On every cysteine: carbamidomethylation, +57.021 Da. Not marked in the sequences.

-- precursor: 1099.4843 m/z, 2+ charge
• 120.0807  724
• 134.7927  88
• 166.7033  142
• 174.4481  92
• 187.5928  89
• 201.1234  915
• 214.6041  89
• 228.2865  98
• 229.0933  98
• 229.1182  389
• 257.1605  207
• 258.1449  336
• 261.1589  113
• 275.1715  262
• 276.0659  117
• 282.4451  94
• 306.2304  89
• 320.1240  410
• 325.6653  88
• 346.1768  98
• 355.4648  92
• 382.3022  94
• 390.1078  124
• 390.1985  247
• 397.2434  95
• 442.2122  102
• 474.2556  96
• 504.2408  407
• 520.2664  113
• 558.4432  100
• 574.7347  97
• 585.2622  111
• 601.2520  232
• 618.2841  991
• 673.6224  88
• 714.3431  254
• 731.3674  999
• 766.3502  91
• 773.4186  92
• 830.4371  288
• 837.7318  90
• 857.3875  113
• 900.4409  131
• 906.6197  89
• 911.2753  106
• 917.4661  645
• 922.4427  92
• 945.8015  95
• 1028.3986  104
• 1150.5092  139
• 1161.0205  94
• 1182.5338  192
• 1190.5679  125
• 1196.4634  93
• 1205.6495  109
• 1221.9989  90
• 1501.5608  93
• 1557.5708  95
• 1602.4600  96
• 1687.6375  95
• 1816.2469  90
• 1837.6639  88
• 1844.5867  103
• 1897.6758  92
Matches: {"DIFGDACDNCLSVLNNDQK": "99%"}
Monoisotopic mass: 2196.9416 Da; Precursor mass error: +5.7 ppm; Share of listed intensity explained: 62%; Bond coverage: 8 of 18; From protein: Thrombospondin-4 (THBS4, P35443); Protein positions: 537-555; Taxon: Homo sapiens; Observed mass: 2196.954 Da; Residues the ladder does not order: D1-I2, F3-L11, Q18-K19
Peak annotations:
mz,ion
275.17,y2
390.20,y3
504.24,y4
618.28,y5
731.37,y6
830.44,y7
917.47,y8
229.12,b2
257.16,y2-18
258.14,y2-17
714.34,y6-17
900.44,y8-17
201.12,a2
229.09,internal NN
261.16,internal IF
276.07,internal CD
320.12,internal FGD
390.11,internal CDN
120.08,F immonium

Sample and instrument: The sample was obtained from Homo sapiens. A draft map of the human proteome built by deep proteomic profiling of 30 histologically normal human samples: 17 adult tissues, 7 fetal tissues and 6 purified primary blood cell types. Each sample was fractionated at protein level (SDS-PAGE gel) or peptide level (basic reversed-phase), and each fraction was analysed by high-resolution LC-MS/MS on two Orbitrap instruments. The sample: clinical group: histologically normal; time: adult; material: heart; extract: basic reversed-phase peptide fractionation; method: basic reversed-phase fractionation, LTQ Orbitrap Velos; fraction: 03. Proteolysis: trypsin. Acquired with HCD fragmentation.